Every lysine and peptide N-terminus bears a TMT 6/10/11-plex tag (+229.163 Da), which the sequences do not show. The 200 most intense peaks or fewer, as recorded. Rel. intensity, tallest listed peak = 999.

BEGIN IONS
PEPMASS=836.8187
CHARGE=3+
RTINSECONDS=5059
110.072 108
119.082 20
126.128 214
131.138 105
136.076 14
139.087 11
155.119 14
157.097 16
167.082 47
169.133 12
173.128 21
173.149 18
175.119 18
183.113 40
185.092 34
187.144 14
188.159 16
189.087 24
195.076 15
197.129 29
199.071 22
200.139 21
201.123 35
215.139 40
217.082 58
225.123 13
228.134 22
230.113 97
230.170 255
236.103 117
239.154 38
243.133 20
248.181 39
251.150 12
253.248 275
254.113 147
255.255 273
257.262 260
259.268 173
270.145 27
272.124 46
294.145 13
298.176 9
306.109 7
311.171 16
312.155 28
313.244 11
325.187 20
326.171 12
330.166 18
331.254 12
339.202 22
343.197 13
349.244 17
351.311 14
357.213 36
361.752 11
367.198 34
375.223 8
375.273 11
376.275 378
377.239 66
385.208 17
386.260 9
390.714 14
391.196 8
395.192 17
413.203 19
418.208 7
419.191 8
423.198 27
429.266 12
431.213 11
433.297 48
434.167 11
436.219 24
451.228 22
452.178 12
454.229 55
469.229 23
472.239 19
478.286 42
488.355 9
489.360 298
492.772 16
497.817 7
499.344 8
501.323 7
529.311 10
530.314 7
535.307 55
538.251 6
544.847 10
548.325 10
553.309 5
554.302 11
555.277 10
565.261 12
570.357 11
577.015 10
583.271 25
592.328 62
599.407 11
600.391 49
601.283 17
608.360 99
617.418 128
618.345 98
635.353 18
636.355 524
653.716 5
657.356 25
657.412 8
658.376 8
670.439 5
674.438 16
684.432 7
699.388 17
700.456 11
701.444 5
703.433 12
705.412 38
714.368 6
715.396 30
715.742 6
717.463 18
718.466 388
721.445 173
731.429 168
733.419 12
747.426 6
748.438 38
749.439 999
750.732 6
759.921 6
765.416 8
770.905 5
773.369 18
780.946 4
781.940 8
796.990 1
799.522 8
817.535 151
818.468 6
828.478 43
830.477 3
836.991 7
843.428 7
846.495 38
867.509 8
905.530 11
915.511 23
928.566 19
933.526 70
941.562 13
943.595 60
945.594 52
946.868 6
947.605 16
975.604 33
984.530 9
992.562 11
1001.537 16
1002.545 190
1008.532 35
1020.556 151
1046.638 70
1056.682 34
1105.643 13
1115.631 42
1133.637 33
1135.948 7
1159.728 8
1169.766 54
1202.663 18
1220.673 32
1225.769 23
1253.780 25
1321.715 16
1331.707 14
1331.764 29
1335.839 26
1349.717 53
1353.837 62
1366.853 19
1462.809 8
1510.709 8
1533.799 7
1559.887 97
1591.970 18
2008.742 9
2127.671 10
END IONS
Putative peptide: FTGTIPSSISELTQVTQLK (99%)
Calculated mass: 2507.4253 Da
Share of listed intensity explained: 65%
Source protein: Leucine-rich repeat-containing N-terminal plant-type domain-containing protein (KIW84_056461, A0A9D5AJQ2)
Residues: 176-194
Species: Pisum sativum
Order not fixed by the main ion series: none
Annotated peaks: 749.439 [b_5]; 636.355 [b_4]; 718.466 [y_4]; 376.275 [y_1]; 489.360 [y_2]; 230.170 [intact tag]; 126.128 [reporter]; 1002.545 [b_8-H2O]; 721.445 [a_5]; 731.429 [b_5-H2O]; 817.535 [y_5]; 1020.556 [b_8]; 254.113 [PSS-H2O internal]; 617.418 [y_3]; 131.138 [reporter]; 608.360 [a_4]; 618.345 [b_4-H2O]; 230.113 [TQ internal]; 1046.638 [y_7]; 933.526 [b_7]; 377.239 [b_1]; 217.082 [SE internal]; 535.307 [b_3]; 1349.717 [b_11]; 945.594 [y_6]; 600.391 [y_3-NH3]; 167.082 [PS-H2O internal]; 272.124 [PSS internal]; 828.478 [b_6-H2O]; 478.286 [b_2]; 1115.631 [b_9-H2O]; 215.139 [TI internal]; 183.113 [SI-H2O internal]; 846.495 [b_6]; 201.123 [SI internal]; 185.092 [PS internal]; 1133.637 [b_9]; 1220.673 [b_10]; 197.129 [TI-H2O internal]; 312.155 [ISE-H2O internal]; 189.087 [SE-CO internal]; 915.511 [b_7-H2O]; 199.071 [SE-H2O internal]; 228.134 [QV internal]; 200.139 [QV-CO internal]; 173.128 [SI-CO internal]; 243.133 [EL internal]; 325.187 [LTQ-H2O internal]; 472.239 [ELTQ internal]; 928.566 [y_6-NH3]; 330.166 [ISE internal]; 1202.663 [b_10-H2O]; 349.244 [a_1]; 385.208 [IPSS internal]; 601.283 [PSSISE internal]; 1321.715 [a_11]; 157.097 [PS-CO internal]; 187.144 [TI-CO internal]; 1331.707 [b_11-H2O]; 225.123 [EL-H2O internal]; 1105.643 [a_9]; 343.197 [LTQ internal]; 992.562 [a_8]; 905.530 [a_7]; 700.456 [y_4-H2O]; 599.407 [y_3-H2O]; 431.213 [SELT internal]; 298.176 [IPS internal]; 1159.728 [y_8]; 1462.809 [b_12]; 799.522 [y_5-H2O]; 701.444 [y_4-NH3]

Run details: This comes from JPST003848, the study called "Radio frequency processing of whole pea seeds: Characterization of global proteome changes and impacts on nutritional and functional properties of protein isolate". organism=Lathyrus oleraceus subsp. oleraceus. Sample details: material: seed protein isolate. Protein digestion was performed with trypsin. MS/MS acquired on Q Exactive.